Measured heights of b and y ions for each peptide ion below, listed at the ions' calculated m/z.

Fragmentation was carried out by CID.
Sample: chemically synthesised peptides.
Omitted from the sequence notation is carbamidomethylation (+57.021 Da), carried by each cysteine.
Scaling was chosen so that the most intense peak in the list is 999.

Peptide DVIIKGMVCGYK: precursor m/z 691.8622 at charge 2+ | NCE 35
[215.103, 220] "b_2"
[310.176, 38] "y_2"
[313.697, 3] "b_6^2+"
[328.187, 553] "b_3"
[367.198, 52] "y_3"
[379.172, 3] "y_6^2+"
[379.217, 3] "b_7^2+"
[407.683, 4] "y_7^2+"
[441.271, 129] "b_4"
[508.767, 7] "b_9^2+"
[527.228, 137] "y_4"
[537.278, 8] "b_10^2+"
[569.366, 19] "b_5"
[618.809, 10] "b_11^2+"
[626.297, 131] "y_5"
[626.387, 131] "b_6"
[757.337, 96] "y_6"
[757.428, 96] "b_7"
[814.359, 999] "y_7"
[856.496, 25] "b_8"
[942.454, 408] "y_8"
[1016.527, 9] "b_9"
[1055.538, 137] "y_9"
[1073.548, 14] "b_10"
[1168.622, 15] "y_10"
[1236.612, 7] "b_11"

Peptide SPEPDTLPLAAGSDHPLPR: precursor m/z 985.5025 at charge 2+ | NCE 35
[314.135, 28] "b_3"
[385.256, 10] "y_3"
[411.187, 6] "b_4"
[475.246, 3] "y_9^2+"
[482.309, 120] "y_4"
[510.765, 13] "y_10^2+"
[526.214, 43] "b_5"
[567.307, 6] "y_11^2+"
[615.833, 82] "y_12^2+"
[619.367, 404] "y_5"
[627.262, 27] "b_6"
[672.375, 11] "y_13^2+"
[734.394, 16] "y_6"
[740.346, 112] "b_7"
[744.852, 3] "b_15^2+"
[780.412, 16] "y_15^2+"
[793.378, 7] "b_16^2+"
[821.426, 32] "y_7"
[828.939, 796] "y_16^2+"
[837.399, 11] "b_8"
[849.920, 4] "b_17^2+"
[878.448, 173] "y_8"
[893.460, 179] "y_17^2+"
[898.447, 6] "b_18^2+"
[941.987, 29] "y_18^2+"
[949.485, 164] "y_9"
[950.483, 108] "b_9"
[1020.522, 110] "y_10"
[1021.520, 96] "b_10"
[1092.557, 45] "b_11"
[1133.606, 25] "y_11"
[1149.579, 11] "b_12"
[1230.659, 999] "y_12"
[1236.611, 9] "b_13"
[1343.743, 76] "y_13"
[1351.638, 165] "b_14"
[1444.791, 82] "y_14"
[1488.697, 78] "b_15"
[1559.818, 13] "y_15"
[1585.749, 5] "b_16"
[1656.870, 50] "y_16"
[1698.833, 31] "b_17"
[1785.913, 9] "y_17"
[1795.886, 4] "b_18"

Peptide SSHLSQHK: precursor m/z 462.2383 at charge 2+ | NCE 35
[147.113, 61] "y_1"
[284.172, 51] "y_2"
[312.130, 196] "b_3"
[375.206, 999] "y_6^2+"
[389.186, 47] "b_7^2+"
[412.230, 87] "y_3"
[418.722, 28] "y_7^2+"
[425.214, 187] "b_4"
[499.262, 272] "y_4"
[512.246, 22] "b_5"
[612.346, 231] "y_5"
[640.305, 9] "b_6"
[777.364, 146] "b_7"

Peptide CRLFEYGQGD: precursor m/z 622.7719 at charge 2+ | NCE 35
[191.066, 49] "y_2"
[317.139, 94] "b_2"
[319.125, 60] "y_3"
[376.146, 227] "y_4"
[430.223, 73] "b_3"
[435.202, 61] "b_6^2+"
[463.713, 134] "b_7^2+"
[527.742, 999] "b_8^2+"
[539.210, 636] "y_5"
[542.757, 154] "y_9^2+"
[556.253, 920] "b_9^2+"
[577.292, 459] "b_4"
[668.252, 246] "y_6"
[706.334, 793] "b_5"
[815.321, 48] "y_7"
[869.397, 822] "b_6"
[926.419, 194] "b_7"
[928.405, 111] "y_8"
[1054.477, 261] "b_8"

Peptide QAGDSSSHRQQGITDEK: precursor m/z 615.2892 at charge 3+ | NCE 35
[200.103, 15] "b_2"
[257.124, 14] "b_3"
[276.155, 999] "y_2"
[372.151, 14] "b_4"
[391.182, 9] "y_3"
[395.701, 5] "y_7^2+"
[459.183, 16] "b_5"
[463.707, 14] "b_9^2+"
[527.737, 9] "b_10^2+"
[537.781, 138] "y_9^2+"
[591.766, 56] "b_11^2+"
[605.314, 39] "y_5"
[606.310, 75] "y_10^2+"
[620.277, 8] "b_12^2+"
[649.826, 47] "y_11^2+"
[662.336, 68] "y_6"
[693.342, 50] "y_12^2+"
[727.343, 35] "b_14^2+"
[736.858, 582] "y_13^2+"
[770.306, 13] "b_8"
[784.856, 774] "b_15^2+"
[790.394, 22] "y_7"
[794.372, 41] "y_14^2+"
[822.882, 653] "y_15^2+"
[849.377, 189] "b_16^2+"
[858.401, 118] "y_16^2+"
[918.453, 10] "y_8"
[1074.554, 6] "y_9"

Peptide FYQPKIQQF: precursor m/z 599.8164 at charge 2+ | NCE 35
[294.145, 79] "y_2"
[311.139, 212] "b_2"
[332.195, 5] "y_5^2+"
[389.218, 3] "b_6^2+"
[422.203, 34] "y_3"
[439.198, 361] "b_3"
[444.751, 108] "y_7^2+"
[453.248, 25] "b_7^2+"
[517.277, 359] "b_8^2+"
[526.282, 48] "y_8^2+"
[535.287, 18] "y_4"
[536.250, 15] "b_4"
[663.382, 20] "y_5"
[664.345, 15] "b_5"
[760.435, 999] "y_6"
[777.429, 76] "b_6"
[888.494, 197] "y_7"
[905.488, 199] "b_7"
[1033.547, 51] "b_8"
[1051.557, 6] "y_8"

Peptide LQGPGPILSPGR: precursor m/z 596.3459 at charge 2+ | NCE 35
[175.119, 5] "y_1"
[232.140, 2] "y_2"
[242.150, 141] "b_2"
[299.171, 93] "b_3"
[321.700, 1] "y_6^2+"
[329.193, 190] "y_3"
[370.227, 33] "y_7^2+"
[396.224, 5] "b_4"
[398.737, 23] "y_8^2+"
[416.225, 322] "y_4"
[447.264, 152] "y_9^2+"
[453.246, 24] "b_5"
[475.775, 999] "y_10^2+"
[529.309, 182] "y_5"
[539.804, 95] "y_11^2+"
[550.298, 8] "b_6"
[642.393, 13] "y_6"
[663.382, 56] "b_7"
[739.446, 127] "y_7"
[776.466, 145] "b_8"
[796.468, 47] "y_8"
[863.499, 90] "b_9"
[893.520, 269] "y_9"
[950.542, 769] "y_10"
[960.551, 4] "b_10"
[1017.573, 9] "b_11"
[1078.600, 1] "y_11"